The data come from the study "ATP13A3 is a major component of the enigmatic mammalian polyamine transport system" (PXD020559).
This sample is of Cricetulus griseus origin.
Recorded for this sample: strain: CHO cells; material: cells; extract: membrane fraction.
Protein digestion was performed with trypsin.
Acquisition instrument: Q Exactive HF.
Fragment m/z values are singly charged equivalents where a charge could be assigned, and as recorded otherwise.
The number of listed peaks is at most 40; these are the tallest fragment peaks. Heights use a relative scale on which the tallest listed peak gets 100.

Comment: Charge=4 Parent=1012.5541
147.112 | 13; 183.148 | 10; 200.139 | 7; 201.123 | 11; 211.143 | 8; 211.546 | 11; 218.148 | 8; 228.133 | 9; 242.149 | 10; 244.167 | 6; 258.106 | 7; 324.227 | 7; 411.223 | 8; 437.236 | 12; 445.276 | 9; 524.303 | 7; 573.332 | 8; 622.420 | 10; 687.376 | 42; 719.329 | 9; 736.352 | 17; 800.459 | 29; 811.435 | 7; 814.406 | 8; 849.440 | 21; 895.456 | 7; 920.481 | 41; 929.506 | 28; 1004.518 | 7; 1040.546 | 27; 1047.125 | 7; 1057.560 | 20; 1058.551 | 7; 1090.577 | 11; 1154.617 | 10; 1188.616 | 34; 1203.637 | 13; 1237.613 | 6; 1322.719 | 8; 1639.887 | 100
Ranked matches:
1) EVLSLLQEKNPAFKPILAVIQAGGDNLMQEINQNLAK [probable, 90%]
PTMs: none; Chemical formula: C180H300N48O55S; Monoisotopic mass: 4046.1874 Da; Error: -0.0 ppm; Share of listed intensity explained: 54%; Cleavages seen: 11 of 36; Protein match: Monofunctional C1-tetrahydrofolate synthase, mitochondrial (Mthfd1l, G3GU10); Protein positions: 81-117; Neutral mass: 4046.187 Da; Order taken from the database: E1-N10, P11-A12, F13-L27, N34-L35
What each peak is:
147.112 | 13 y1; 183.148 | 10 int PI-CO; 200.139 | 7 y2-H2O; 201.123 | 11 a2; 211.143 | 8 int PI; 211.546 | 11 unknown; 218.148 | 8 y2; 228.133 | 9 int NL; 242.149 | 10 int LQ; 244.167 | 6 unknown; 258.106 | 7 int QE; 324.227 | 7 int PIL; 411.223 | 8 b4-H2O; 437.236 | 12 unknown; 445.276 | 9 y4; 524.303 | 7 b5-H2O; 573.332 | 8 y5; 622.420 | 10 unknown; 687.376 | 42 y6; 719.329 | 9 unknown; 736.352 | 17 unknown; 800.459 | 29 y7; 811.435 | 7 unknown; 814.406 | 8 unknown; 849.440 | 21 unknown; 895.456 | 7 b8-NH3; 920.481 | 41 unknown; 929.506 | 28 y8; 1004.518 | 7 unknown; 1040.546 | 27 y9-NH3; 1047.125 | 7 unknown; 1057.560 | 20 y9; 1058.551 | 7 y9 iso1; 1090.577 | 11 unknown; 1154.617 | 10 b10; 1188.616 | 34 y10; 1203.637 | 13 unknown; 1237.613 | 6 unknown; 1322.719 | 8 b12; 1639.887 | 100 unknown